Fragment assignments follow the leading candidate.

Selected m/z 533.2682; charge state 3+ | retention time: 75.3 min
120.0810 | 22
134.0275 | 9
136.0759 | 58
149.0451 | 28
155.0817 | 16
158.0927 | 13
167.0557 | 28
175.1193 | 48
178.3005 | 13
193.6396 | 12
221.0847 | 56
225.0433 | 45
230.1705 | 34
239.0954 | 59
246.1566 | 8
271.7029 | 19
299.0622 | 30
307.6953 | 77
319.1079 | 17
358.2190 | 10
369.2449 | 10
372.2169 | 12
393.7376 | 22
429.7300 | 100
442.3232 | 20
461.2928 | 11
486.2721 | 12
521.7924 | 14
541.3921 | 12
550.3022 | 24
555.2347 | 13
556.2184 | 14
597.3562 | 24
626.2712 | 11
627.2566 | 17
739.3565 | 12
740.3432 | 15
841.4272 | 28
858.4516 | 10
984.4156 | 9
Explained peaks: -
Matches: no confident match

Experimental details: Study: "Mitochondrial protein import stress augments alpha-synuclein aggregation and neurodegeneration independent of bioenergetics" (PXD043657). The sample is from Mus musculus. Experimental condition: material: spinal cord, Triton X-100 insoluble fraction; extract: 0.5% Triton X-100 insoluble fraction. The peptides come from proteins digested with trypsin. The peptides were measured on Orbitrap Fusion Lumos.